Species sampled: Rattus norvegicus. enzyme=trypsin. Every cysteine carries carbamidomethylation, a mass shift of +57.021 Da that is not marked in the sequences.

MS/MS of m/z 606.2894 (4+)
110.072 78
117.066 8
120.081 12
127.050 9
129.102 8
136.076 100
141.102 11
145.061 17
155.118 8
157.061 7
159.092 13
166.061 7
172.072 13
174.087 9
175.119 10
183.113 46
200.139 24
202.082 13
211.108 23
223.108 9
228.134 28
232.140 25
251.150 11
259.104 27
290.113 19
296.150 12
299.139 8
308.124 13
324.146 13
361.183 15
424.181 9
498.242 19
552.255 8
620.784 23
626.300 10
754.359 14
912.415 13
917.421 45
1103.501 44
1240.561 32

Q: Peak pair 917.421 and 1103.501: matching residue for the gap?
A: Subtraction gives 186.080, which matches the residue mass of tryptophan (W) (186.079).

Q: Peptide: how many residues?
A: Its length is 20 residues.

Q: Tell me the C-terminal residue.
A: Residue: arginine (R).

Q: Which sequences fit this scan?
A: LNSGNIGSYYIHWYQQHEGR
Assignment confidence: 99%
Lower-ranked matches: none in contention

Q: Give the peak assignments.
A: 110.072 (H immonium), 117.066 (int(SG-CO)), 127.050 (int(SG-H2O)), 136.076 (Y immonium), 145.061 (int(SG)), 159.092 (W immonium), 172.072 (int(GN)), 174.087 (int(NS-CO)), 175.119 (y1), 200.139 (a2), 202.082 (int(NS)), 211.108 (b2-NH3), 228.134 (b2), 232.140 (y2), 251.150 (int(IH)), 259.104 (int(NSG)), 290.113 (int(GSY-H2O)), 296.150 (int(HW-CO)), 308.124 (int(GSY)), 324.146 (int(HW)), 361.183 (y3), 498.242 (y4), 552.255 (y8(2+)), 620.784 (y9(2+)), 626.300 (y5), 754.359 (y6), 912.415 (y14(2+)), 917.421 (y7), 1103.501 (y8), 1240.561 (y9)

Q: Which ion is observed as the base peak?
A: You are looking at Y immonium at m/z 136.076, which corresponds to the immonium ion of tyrosine.

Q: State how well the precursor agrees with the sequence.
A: The expected m/z is 606.2885, making the error +1.4 ppm.

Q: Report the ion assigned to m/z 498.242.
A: Identity of m/z 498.242: y4 - the last 4 residues (HEGR), charge 1+.